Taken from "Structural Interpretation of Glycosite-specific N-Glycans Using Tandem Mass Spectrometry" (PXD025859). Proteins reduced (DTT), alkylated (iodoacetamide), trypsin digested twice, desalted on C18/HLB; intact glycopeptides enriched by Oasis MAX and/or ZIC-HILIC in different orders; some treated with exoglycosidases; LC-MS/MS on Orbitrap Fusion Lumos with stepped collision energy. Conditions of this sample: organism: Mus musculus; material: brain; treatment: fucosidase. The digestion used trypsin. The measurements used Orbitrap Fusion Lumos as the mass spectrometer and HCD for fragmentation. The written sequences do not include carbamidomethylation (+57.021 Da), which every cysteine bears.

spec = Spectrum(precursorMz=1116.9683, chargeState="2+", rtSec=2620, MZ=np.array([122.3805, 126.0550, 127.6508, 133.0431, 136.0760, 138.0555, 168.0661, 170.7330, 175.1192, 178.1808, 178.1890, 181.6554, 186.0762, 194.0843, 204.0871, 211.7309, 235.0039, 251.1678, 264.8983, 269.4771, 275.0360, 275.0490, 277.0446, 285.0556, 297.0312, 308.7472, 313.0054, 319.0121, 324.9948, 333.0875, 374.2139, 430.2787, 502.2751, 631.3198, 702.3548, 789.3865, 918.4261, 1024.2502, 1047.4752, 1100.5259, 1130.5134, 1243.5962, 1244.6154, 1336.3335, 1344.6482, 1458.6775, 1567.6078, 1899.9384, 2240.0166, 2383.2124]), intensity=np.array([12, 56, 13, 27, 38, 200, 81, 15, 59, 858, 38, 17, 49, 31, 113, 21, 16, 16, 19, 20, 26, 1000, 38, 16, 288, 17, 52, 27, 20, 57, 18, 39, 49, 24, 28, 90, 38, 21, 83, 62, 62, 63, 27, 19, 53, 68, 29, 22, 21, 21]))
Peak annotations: 175.1192 (y1), 374.2139 (y3), 502.2751 (y4), 631.3198 (y5), 702.3548 (y6), 789.3865 (y7), 918.4261 (y8), 1047.4752 (y9), 1130.5134 (y10-CH4SO), 1243.5962 (y11-CH4SO), 1344.6482 (y12-CH4SO), 1458.6775 (y13-CH4SO), 133.0431 (imm. C(cam)), 136.0760 (imm. Y)
Suggested sequence: YSCGDQNTLM[Oxidation]EESAEQAQR - fairly high, 90%
PTMs: oxidation on M10
Elemental formula: C87H137N27O38S2
Mass error: +7.2 ppm
Matched intensity: 17%
Bonds covered: 8 of 18
Cleavage: one end was not made by the enzyme